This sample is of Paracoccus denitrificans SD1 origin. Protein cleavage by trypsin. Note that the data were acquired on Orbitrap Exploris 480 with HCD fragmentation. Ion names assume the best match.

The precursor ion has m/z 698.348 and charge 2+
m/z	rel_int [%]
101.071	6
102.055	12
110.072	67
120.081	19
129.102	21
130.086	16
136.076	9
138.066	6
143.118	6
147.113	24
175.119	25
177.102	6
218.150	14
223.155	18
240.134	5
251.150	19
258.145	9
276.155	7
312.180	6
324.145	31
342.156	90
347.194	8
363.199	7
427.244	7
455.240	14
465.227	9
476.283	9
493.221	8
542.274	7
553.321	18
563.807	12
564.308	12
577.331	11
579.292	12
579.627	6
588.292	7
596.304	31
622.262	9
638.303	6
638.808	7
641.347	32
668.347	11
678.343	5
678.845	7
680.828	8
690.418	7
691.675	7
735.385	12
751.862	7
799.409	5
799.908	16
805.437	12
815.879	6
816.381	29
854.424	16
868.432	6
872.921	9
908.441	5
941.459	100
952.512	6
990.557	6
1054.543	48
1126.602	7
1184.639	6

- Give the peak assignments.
  * 941.459 = y7
* 342.156 = b3
* 110.072 = H immonium
* 1054.543 = y8
* 324.145 = b3-H2O
* 596.304 = y9++
* 175.119 = y1
* 120.081 = F immonium
* 251.150 = int. HI
* 223.155 = int. HI-CO
* 553.321 = y4
* 854.424 = y6
* 455.240 = b4
* 668.347 = y5
* 542.274 = b5
* 427.244 = a4
* 101.071 = Q immonium
* 312.180 = y2
* 177.102 = a2

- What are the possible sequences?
  GFHISWDQLHR
Reliability: almost certain, 99%
Looks chimeric with: KEDYDEEQTFDLTISTR, charge 3, m/z 697.32; its peaks: b2 258.145, y3 363.199, y4 476.283, y5 577.331, y6 690.418, y7 805.437, y8 952.512